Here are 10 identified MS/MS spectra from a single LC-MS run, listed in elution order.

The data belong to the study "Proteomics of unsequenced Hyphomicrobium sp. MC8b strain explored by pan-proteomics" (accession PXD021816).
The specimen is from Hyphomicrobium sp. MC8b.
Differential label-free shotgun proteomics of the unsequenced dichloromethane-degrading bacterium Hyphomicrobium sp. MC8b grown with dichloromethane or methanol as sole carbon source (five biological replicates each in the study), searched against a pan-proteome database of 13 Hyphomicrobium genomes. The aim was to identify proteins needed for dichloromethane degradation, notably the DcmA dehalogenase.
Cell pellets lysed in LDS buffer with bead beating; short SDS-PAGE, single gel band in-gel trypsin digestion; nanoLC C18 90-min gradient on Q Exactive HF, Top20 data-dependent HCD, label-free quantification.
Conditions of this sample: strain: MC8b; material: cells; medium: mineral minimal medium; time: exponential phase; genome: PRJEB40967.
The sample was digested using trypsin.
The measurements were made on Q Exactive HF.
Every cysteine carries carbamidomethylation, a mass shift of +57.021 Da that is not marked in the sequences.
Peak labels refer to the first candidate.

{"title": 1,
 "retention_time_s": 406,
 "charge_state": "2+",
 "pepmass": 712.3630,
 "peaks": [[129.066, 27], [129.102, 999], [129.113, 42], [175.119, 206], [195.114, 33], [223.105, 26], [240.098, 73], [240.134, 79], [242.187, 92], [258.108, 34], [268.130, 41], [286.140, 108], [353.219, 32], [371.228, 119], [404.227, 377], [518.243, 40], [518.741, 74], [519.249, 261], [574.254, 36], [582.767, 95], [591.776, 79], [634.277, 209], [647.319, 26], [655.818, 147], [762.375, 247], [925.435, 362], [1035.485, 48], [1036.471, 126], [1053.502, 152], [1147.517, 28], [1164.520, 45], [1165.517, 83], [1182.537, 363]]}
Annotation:
y1 +R	175.119
y3 +TQ	404.227
y4 +D	519.249
y5 +D	634.277
y6 +K	762.375
y7 +Y	925.435
y8 +Q	1053.502
y9 +E	1182.537
y9++	591.776
y10++ +K	655.818
b2 +IK	242.187
b3 +E	371.228
y8-H2O	1035.485
y8-NH3	1036.471
y8-H2O++	518.243
y8-NH3++	518.741
y9-H2O	1164.520
y9-NH3	1165.517
y9-H2O++	582.767
y10-NH3++	647.319
b3-H2O	353.219
internal-EQ-H2O	240.098
internal-EQ	258.108
immonium R	129.113
First choice: IKEQYKDDTQR
Confidence in the match: 0.99

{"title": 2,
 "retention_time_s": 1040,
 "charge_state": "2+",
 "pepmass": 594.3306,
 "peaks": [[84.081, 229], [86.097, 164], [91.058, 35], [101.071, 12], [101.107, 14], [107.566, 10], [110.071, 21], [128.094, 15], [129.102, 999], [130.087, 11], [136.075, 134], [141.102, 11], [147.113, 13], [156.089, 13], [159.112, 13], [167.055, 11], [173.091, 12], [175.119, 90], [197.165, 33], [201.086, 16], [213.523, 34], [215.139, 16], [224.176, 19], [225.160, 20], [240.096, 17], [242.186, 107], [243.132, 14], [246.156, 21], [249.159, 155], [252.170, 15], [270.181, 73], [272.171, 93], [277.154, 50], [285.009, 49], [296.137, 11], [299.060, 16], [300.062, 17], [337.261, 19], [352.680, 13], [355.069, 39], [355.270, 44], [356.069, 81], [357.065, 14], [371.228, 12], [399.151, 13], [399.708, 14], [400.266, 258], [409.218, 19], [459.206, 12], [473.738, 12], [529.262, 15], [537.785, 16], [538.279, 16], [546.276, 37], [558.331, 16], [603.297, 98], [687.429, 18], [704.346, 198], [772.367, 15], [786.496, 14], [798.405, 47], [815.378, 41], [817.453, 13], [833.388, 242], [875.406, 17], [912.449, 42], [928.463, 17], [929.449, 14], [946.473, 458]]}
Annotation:
y1 +R	175.119
y2 +A	246.156
y3 +Y	409.218
y4 +H	546.276
y5 +G	603.297
y6 +T	704.346
y6++	352.680
y7 +E	833.388
y8 +L	946.473
y8++	473.738
y9++ +K	537.785
b2 +LK	242.186
b3 +L	355.270
y7-H2O	815.378
y8-H2O	928.463
y8-NH3	929.449
b2-H2O	224.176
b2-NH3	225.160
b3-H2O	337.261
internal-LE-CO	215.139
internal-LE	243.132
internal-TGH	296.137
internal-KLE	371.228
immonium K-NH3	84.081
immonium L/I	86.097
immonium K	101.107
immonium H	110.071
immonium Y	136.075
First choice: LKLETGHYAR
Confidence in the match: 0.99

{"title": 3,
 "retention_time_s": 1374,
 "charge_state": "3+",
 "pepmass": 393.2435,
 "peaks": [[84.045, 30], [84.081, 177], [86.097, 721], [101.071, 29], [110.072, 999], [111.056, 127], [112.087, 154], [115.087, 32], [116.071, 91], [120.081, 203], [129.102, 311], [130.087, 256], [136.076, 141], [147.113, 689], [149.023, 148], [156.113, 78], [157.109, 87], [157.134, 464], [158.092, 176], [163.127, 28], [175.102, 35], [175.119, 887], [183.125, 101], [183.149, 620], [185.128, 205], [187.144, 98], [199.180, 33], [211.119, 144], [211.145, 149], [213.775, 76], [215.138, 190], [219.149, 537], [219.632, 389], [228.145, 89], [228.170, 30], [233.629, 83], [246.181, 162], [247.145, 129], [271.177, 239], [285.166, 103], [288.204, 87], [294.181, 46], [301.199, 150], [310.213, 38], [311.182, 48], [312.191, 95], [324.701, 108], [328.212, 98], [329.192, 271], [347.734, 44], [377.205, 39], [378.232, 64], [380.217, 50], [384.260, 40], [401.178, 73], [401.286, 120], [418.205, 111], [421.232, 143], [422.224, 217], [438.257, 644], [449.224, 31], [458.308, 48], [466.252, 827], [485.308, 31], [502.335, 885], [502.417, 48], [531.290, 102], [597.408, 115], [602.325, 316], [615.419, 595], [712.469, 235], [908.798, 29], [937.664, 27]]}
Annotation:
y1 +R	175.119
y2 +L	288.204
y3 +L	401.286
y4 +T	502.335
y5 +L	615.419
y6 +P	712.469
b2 +RA	228.145
b3 +T	329.192
b4 +H	466.252
b4++	233.629
y1-H2O	157.109
y1-NH3	158.092
y2-NH3	271.177
y3-NH3	384.260
y4-NH3	485.308
y5-H2O	597.408
y6-H2O++	347.734
b2-NH3	211.119
b3-H2O	311.182
b4-NH3	449.224
b7-H2O++	380.217
a3	301.199
a4	438.257
internal-PL-CO	183.149
internal-LT-CO	187.144
internal-PL	211.145
internal-LT	215.138
internal-PLT-H2O	294.181
internal-PLT	312.191
immonium L/I	86.097
immonium H	110.072
immonium R-NH3	112.087
First choice: RATHPLTLLR
Confidence in the match: 0.99

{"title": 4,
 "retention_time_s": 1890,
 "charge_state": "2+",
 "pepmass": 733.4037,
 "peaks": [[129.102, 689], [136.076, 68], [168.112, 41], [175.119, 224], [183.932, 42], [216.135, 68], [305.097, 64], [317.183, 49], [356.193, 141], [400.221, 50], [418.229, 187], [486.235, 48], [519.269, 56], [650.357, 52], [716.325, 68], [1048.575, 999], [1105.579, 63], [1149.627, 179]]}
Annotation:
y1 +R	175.119
y5	650.357
y9	1048.575
y10 +T	1149.627
b3 +TSK	317.183
b4 +T	418.229
b4-H2O	400.221
internal-SK	216.135
immonium Y	136.076
First choice: TSKTPTSLYLAQR
Confidence in the match: 0.90

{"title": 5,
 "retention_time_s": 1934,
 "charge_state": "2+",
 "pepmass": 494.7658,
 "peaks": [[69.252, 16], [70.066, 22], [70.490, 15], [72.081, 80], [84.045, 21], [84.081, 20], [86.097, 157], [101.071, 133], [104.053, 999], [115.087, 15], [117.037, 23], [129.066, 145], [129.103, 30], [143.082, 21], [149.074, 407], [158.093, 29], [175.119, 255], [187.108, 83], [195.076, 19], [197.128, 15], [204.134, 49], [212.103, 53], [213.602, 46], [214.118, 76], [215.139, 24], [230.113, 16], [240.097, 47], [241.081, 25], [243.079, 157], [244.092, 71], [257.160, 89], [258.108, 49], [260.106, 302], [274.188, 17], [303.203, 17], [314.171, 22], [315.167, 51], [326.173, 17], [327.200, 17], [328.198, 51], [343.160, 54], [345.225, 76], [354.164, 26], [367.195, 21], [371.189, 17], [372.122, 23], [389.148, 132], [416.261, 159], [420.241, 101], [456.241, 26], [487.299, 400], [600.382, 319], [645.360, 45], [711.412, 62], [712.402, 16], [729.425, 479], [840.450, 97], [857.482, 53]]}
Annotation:
y1 +R	175.119
y2 +V	274.188
y3 +A	345.225
y4 +A	416.261
y5 +A	487.299
y6 +I	600.382
y7 +E	729.425
y8 +Q	857.482
b2 +MQ	260.106
b3 +E	389.148
y1-NH3	158.093
y2-NH3	257.160
y3-NH3	328.198
y7-H2O	711.412
y7-NH3	712.402
y8-NH3	840.450
y8-H2O++	420.241
b2-NH3	243.079
b3-NH3	372.122
internal-AA-CO	115.087
internal-AA	143.082
internal-AAA	214.118
internal-QE-CO	230.113
internal-QE-H2O	240.097
internal-QE	258.108
internal-EIA	314.171
internal-IAAA	327.200
immonium V	72.081
immonium E-H2O	84.045
immonium L/I	86.097
immonium Q	101.071
immonium M	104.053
First choice: MQEIAAAVR
Confidence in the match: 0.99
Likely interfering peptide: GADVGGDLVGK [z=2] - b2 129.066, y2 204.134, b3 244.092, y3 303.203, b4 343.160, y7 645.360

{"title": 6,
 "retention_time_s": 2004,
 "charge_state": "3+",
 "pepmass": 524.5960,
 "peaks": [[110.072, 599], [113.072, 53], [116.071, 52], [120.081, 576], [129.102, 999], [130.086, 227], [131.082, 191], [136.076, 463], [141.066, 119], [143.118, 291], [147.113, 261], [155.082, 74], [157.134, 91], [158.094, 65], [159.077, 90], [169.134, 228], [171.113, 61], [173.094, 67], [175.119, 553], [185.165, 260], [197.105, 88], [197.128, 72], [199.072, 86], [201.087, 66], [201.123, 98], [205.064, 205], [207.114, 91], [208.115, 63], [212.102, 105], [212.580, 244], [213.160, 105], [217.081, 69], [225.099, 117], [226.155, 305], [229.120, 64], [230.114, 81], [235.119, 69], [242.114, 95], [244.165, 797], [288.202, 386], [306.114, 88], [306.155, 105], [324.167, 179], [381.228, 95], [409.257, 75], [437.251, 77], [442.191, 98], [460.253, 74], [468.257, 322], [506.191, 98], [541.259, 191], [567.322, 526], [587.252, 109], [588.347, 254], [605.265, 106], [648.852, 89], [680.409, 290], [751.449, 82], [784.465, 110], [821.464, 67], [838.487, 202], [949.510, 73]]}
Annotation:
y1 +K	147.113
y2 +P	244.165
y3 +H	381.228
y4 +S	468.257
y5 +V	567.322
y6 +L	680.409
y7 +A	751.449
y8 +S	838.487
b2 +M[+15.9949]G	205.064
b3 +T	306.114
b5 +AE	506.191
b6 +V	605.265
y1-H2O	129.102
y1-NH3	130.086
y2-H2O	226.155
y8-NH3	821.464
y9-H2O	949.510
b2-CH4SO	141.066
b3-CH4SO	242.114
b5-CH4SO	442.191
b6-CH4SO	541.259
b6-H2O	587.252
internal-GTA-H2O	212.102
internal-GTA	230.114
internal-VSH-H2O	306.155
internal-VSH	324.167
internal-LVSH	437.251
immonium H	110.072
First choice: M[+15.9949]GTAEVESALVSHPK
Confidence in the match: 0.99

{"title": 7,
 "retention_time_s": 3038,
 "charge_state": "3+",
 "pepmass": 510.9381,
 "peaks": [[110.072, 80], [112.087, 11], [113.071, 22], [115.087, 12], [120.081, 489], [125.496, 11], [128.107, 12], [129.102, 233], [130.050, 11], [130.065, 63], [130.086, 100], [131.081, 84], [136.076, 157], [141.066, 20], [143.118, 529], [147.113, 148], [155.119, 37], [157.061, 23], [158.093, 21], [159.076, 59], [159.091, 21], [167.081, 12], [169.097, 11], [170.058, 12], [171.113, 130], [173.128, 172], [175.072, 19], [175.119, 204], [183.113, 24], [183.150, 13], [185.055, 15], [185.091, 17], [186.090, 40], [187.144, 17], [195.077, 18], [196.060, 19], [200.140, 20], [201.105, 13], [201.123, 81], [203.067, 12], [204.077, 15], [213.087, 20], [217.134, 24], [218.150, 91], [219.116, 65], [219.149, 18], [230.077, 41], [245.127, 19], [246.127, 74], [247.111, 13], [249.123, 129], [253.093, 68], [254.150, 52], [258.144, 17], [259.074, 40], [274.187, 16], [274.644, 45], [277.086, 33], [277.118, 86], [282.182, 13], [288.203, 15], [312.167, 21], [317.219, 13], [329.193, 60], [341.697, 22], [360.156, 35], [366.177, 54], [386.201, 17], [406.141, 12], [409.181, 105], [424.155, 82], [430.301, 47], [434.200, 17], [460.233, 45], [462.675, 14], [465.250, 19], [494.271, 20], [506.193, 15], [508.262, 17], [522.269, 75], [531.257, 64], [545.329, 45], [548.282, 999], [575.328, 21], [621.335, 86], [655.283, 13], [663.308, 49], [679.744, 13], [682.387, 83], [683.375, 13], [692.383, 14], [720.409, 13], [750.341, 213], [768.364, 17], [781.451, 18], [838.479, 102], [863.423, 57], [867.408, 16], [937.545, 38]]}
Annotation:
y1 +K	147.113
y2 +A	218.150
y3 +V	317.219
y4 +I	430.301
y5 +D	545.329
y6 +H	682.387
y6++	341.697
y7 +V	781.451
y8 +G	838.479
y9 +V	937.545
b2 +AV	171.113
b7	750.341
y1-H2O	129.102
y1-NH3	130.086
y2-H2O	200.140
y2-NH3	201.123
a2	143.118
internal-HDI	366.177
internal-FEM[+15.9949]-H2O	406.141
internal-GVHD	409.181
internal-FEM[+15.9949]	424.155
immonium H	110.072
immonium F	120.081
First choice: AVFEM[+15.9949]VGVHDIVAK
Confidence in the match: 0.99

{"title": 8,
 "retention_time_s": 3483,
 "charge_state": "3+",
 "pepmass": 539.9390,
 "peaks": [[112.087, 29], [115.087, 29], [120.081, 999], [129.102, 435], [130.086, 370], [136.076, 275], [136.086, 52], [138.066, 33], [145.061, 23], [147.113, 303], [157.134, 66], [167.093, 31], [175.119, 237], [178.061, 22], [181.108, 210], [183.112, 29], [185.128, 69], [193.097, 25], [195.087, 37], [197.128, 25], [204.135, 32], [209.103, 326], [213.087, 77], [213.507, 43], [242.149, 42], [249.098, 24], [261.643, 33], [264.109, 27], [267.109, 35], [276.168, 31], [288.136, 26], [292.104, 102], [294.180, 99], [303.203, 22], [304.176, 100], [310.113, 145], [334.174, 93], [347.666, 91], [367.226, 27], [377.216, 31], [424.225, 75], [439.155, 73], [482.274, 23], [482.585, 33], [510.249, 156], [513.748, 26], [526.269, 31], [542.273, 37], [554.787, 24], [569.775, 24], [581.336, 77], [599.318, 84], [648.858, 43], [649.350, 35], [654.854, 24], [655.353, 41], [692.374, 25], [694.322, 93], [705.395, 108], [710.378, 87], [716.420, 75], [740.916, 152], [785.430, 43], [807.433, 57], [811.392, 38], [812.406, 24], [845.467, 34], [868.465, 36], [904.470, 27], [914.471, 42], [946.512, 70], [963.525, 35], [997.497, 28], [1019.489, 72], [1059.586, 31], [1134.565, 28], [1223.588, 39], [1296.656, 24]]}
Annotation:
y1 +K	147.113
y2 +F	294.180
y5 +FGT	599.318
y7 +PD	811.392
y11++	654.854
y12+++ +H	482.585
b3 +DGH	310.113
b4 +E	439.155
b6 +VR	694.322
b6++	347.666
b8 +IP	904.470
b9 +D	1019.489
b9++	510.249
b11 +FG	1223.588
y1-H2O	129.102
y1-NH3	130.086
y2-H2O	276.168
y3-H2O	377.216
b3-H2O	292.104
a2	145.061
internal-GH-CO	167.093
internal-GH	195.087
internal-PD	213.087
internal-HE-H2O	249.098
internal-HE	267.109
internal-RIPD	482.274
immonium R-NH3	112.087
immonium F	120.081
First choice: DGHEVRIPDFGTFK
Confidence in the match: 0.99

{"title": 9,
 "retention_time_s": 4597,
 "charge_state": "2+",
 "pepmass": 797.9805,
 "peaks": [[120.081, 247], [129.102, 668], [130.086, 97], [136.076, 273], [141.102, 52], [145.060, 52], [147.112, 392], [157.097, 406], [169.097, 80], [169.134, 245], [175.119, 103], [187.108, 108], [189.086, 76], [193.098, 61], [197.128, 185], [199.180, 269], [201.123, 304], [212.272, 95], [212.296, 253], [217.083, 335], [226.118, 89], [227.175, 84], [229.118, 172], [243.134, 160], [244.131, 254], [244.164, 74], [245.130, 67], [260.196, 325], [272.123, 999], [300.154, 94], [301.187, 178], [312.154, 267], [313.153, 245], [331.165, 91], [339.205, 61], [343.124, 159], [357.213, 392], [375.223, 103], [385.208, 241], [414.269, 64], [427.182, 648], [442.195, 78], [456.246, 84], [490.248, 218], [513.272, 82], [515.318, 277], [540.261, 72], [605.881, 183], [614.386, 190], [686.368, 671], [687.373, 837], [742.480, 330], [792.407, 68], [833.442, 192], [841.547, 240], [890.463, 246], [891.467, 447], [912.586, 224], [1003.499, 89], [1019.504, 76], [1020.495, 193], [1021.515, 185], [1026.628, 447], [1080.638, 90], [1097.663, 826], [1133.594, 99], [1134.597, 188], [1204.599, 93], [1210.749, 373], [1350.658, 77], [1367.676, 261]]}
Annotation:
y1 +K	147.112
y2 +P	244.164
y3 +G	301.187
y4 +L	414.269
y5 +T	515.318
y6 +V	614.386
y7 +K	742.480
y8 +V	841.547
y9 +A	912.586
y10 +N	1026.628
y11 +A	1097.663
y12 +L	1210.749
y12++	605.881
b2 +GV	157.097
b3 +D	272.123
b4 +I	385.208
b11	1080.638
y1-NH3	130.086
a2	129.102
a3	244.131
a4	357.213
First choice: GVDILANAVKVTLGPK
Confidence in the match: 0.99

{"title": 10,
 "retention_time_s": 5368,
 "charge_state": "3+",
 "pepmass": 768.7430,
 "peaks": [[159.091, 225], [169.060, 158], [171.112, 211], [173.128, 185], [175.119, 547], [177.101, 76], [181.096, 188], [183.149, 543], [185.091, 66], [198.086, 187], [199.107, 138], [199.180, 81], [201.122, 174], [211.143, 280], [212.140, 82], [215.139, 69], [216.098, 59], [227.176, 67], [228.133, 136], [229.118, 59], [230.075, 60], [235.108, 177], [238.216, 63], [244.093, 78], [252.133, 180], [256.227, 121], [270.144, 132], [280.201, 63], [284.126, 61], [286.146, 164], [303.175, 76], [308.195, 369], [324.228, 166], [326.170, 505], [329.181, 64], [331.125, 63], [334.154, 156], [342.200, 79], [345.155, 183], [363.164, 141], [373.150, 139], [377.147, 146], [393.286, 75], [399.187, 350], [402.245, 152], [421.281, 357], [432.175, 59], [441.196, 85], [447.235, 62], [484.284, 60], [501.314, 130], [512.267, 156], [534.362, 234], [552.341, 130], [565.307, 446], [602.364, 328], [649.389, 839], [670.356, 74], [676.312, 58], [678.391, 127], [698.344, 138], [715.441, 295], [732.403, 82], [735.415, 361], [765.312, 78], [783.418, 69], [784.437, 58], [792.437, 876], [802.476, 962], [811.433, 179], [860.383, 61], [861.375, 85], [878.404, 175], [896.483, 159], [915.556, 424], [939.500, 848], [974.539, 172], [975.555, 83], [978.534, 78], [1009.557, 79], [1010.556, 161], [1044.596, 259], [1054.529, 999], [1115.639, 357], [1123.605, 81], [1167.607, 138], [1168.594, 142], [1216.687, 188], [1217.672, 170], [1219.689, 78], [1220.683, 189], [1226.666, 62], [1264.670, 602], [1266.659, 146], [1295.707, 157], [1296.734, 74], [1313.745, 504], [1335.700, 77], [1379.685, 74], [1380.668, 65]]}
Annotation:
y1 +R	175.119
y4 +NLV	501.314
y5 +T	602.364
y6 +L	715.441
y7 +S	802.476
y8 +I	915.556
y9 +E	1044.596
y10 +A	1115.639
y11 +T	1216.687
y12 +P	1313.745
b4	432.175
b6 +FW	765.312
b7 +L	878.404
y4-NH3	484.284
y12-H2O	1295.707
y12-NH3	1296.734
b2-H2O	185.091
b7-H2O	860.383
b7-NH3	861.375
internal-PTA-H2O	252.133
internal-PTA	270.144
internal-LLP	324.228
internal-LTN	329.181
internal-TND	331.125
internal-NDF	377.147
internal-PTAE	399.187
internal-FWL	447.235
internal-PTAEI	512.267
immonium W	159.091
First choice: TTNDFWLLPTAEISLTNLVR
Confidence in the match: 0.99